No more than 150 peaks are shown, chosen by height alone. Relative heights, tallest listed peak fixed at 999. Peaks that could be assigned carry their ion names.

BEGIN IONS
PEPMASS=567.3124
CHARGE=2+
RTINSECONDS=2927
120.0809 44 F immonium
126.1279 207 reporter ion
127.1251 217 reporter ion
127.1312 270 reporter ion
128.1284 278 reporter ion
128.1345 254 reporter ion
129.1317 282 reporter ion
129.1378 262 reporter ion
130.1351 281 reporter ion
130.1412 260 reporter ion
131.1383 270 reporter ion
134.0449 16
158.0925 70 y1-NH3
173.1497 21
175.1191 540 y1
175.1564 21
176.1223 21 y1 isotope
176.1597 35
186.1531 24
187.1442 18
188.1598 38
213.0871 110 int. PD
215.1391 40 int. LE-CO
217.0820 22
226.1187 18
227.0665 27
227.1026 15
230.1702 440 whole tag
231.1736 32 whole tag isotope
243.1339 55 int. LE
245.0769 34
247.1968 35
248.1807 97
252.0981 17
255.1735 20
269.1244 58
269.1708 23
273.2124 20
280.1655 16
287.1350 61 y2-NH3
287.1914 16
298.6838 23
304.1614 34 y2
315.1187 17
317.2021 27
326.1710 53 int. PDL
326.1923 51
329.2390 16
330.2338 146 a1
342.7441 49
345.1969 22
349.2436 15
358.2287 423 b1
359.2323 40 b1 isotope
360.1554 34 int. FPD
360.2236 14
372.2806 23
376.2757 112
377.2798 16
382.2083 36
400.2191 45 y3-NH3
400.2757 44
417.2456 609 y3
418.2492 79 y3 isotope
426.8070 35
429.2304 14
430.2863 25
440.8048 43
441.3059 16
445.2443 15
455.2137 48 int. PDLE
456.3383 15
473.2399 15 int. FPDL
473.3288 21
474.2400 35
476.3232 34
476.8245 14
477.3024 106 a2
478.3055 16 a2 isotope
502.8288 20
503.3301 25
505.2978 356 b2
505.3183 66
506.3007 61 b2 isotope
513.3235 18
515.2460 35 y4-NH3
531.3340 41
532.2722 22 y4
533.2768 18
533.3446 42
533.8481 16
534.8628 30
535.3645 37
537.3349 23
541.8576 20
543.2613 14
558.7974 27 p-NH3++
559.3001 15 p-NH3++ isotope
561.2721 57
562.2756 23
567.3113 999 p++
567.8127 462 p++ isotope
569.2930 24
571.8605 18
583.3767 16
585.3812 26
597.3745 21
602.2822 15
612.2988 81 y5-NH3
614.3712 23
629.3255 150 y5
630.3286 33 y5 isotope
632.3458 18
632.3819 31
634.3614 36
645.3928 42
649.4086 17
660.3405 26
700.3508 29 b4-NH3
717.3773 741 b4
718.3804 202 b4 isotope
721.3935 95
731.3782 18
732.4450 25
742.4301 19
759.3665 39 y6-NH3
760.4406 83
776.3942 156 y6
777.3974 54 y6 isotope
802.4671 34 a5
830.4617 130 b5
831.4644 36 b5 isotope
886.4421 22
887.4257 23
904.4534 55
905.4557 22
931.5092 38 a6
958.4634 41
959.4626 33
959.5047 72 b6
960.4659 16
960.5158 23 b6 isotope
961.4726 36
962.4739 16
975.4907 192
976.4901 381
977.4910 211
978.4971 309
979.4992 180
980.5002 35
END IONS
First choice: (tmt)-QFPDLER, 0.99
Elemental formula: C48[13C]4H81N12[15N]O15; Theoretical neutral mass: 1132.6080 Da; Mass error: +2.0 ppm; Explained intensity: 71%; Bond coverage: 6 of 6; Protein match: Hydroxymethylglutaryl-CoA synthase (Hmgs, Q7K4Q9); Location: 285-291; Taxon: Drosophila melanogaster; Neutral mass: 1132.610 Da; Order not fixed by the main ion series: none

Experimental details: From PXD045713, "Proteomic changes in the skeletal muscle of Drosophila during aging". Organism(s): Drosophila melanogaster. Conditions of this sample: run type: fraction series; strain: w1118; material: thorax (skeletal muscle), male; mixed conditions: age 1 week and 8 weeks; fraction: 13. Enzymatic digestion was performed using trypsin. The fragmentation method was HCD, and the measurements were made on Orbitrap Fusion.